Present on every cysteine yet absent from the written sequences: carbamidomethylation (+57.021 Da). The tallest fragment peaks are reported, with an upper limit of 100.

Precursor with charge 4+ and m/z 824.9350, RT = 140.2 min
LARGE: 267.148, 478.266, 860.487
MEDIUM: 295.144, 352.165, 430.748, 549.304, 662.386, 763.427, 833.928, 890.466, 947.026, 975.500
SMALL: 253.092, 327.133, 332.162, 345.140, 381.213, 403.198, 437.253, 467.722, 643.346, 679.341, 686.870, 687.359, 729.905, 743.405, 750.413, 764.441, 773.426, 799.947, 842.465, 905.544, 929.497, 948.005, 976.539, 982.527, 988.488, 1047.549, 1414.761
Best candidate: FFGIGESHLVTLLHDLIAEQTDPTIAPYAK (confidence 99%)
Mods: none | Molecular formula: C153H234N36O45 | Precursor error: -0.6 ppm | Explained intensity: 84% | From protein: Putative competence-damage inducible protein (cinA, Q8DRX2) | Residues: 183-212 | Taxon: Streptococcus mutans
Annotation: 253.092 is int. HD, 267.148 is a2+, 295.144 is b2+, 332.162 is int. APY, 345.140 is int. QTD, 352.165 is b3+, 381.213 is y3+, 403.198 is int. APYA, 430.748 is y8++, 437.253 is int. SHLV, 478.266 is y4+, 549.304 is y5+, 643.346 is int. PTIAPY, 662.386 is y6+, 763.427 is y7+, 833.928 is b15++, 842.465 is y8-H2O+, 860.487 is y8+, 890.466 is b16++, 947.026 is b17++, 975.500 is y9+, 982.527 is b18++, 988.488 is b9+, 1414.761 is b13+

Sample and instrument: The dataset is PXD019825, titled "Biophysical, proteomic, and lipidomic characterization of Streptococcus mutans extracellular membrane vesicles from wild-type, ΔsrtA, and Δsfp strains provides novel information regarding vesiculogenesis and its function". The sample was sourced from Streptococcus mutans serotype C. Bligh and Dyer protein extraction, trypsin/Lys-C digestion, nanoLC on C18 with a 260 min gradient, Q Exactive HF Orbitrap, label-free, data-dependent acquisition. Protein digestion was performed with trypsin. Recorded on Q Exactive HF.